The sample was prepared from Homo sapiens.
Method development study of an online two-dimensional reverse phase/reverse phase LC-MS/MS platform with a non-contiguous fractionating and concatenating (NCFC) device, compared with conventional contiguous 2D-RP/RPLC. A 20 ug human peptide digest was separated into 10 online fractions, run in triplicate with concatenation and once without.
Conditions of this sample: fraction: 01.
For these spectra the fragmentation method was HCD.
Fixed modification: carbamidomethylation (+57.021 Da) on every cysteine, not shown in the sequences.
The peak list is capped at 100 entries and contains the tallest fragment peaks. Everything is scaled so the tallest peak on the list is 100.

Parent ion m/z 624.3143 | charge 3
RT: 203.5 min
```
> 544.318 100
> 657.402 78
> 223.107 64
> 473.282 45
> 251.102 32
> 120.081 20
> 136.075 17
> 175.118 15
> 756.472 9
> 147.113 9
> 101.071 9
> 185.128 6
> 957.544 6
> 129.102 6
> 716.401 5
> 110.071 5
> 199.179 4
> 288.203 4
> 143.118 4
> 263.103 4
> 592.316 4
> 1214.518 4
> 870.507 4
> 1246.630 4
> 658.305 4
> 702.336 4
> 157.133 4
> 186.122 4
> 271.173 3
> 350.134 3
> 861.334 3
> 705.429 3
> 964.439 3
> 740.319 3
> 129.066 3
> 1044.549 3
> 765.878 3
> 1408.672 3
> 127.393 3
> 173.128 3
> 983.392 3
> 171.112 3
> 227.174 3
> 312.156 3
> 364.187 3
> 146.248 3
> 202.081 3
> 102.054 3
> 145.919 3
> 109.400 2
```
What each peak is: 175.12 is y1 | 288.20 is y2 | 473.28 is y4 | 544.32 is y5 | 657.40 is y6 | 756.47 is y7 | 870.51 is y8 | 957.54 is y9 | 1246.63 is y12 | 251.10 is b2 | 364.19 is b3 | 740.32 is b7 | 1214.52 is b12 | 271.17 is y2-NH3 | 983.39 is b10-H2O | 223.11 is a2 | 129.07 is AG internal | 143.12 is LG-CO internal | 157.13 is LA-CO internal | 171.11 is LG internal | 185.13 is LA internal | 202.08 is SN internal | 263.10 is FD internal | 350.13 is FDS internal | 101.07 is imm(Q) | 120.08 is imm(F) | 136.08 is imm(Y)
Peptide: SYLGGFDSSSNVLAGQLR
Confidence: 99%
Modifications: none; Elemental formula: C81H127N23O28; Error: -0.5 ppm; Share of listed intensity explained: 84%; Bond coverage: 12 of 17; Measured neutral mass: 1869.921 Da